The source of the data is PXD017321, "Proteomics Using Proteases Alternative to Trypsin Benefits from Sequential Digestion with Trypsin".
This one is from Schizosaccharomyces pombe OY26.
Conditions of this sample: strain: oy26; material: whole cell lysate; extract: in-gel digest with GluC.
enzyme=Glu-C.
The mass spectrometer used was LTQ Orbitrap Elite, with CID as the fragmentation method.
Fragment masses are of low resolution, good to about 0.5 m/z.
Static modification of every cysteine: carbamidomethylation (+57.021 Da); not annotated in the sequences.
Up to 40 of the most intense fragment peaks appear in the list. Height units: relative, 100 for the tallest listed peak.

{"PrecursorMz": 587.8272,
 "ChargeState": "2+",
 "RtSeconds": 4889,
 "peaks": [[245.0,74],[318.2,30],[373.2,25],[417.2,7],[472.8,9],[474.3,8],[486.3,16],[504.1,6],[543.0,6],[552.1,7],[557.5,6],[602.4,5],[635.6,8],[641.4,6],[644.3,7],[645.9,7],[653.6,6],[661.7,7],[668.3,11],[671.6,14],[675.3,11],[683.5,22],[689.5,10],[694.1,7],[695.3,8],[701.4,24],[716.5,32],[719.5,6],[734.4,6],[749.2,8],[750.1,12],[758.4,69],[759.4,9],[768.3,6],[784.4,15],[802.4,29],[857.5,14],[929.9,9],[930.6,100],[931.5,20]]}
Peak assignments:
- 245.0: y2 +PE
- 373.2: y3 +K
- 486.3: y4 +L
- 644.3: y6 +AS
- 701.4: y7 +G
- 758.4: y8 +G
- 857.5: y9 +V
- 318.2: b3 +GFL
- 417.2: b4 +V
- 474.3: b5 +G
- 602.4: b7 +GA
- 689.5: b8 +S
- 802.4: b9 +L
- 930.6: b10 +K
- 784.4: b9-H2O
- 759.4: y8 isotope
- 931.5: b10 isotope
Assignment: GFLVGGASLKPE, 99%
PTMs: none; Elemental formula: C54H87N13O16; Monoisotopic mass: 1173.6394 Da; Error: +0.4 ppm; Intensity explained: 68%; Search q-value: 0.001; Protein: Triosephosphate isomerase (tpi1, P07669); Species: Schizosaccharomyces pombe; Measured neutral mass: 1173.640 Da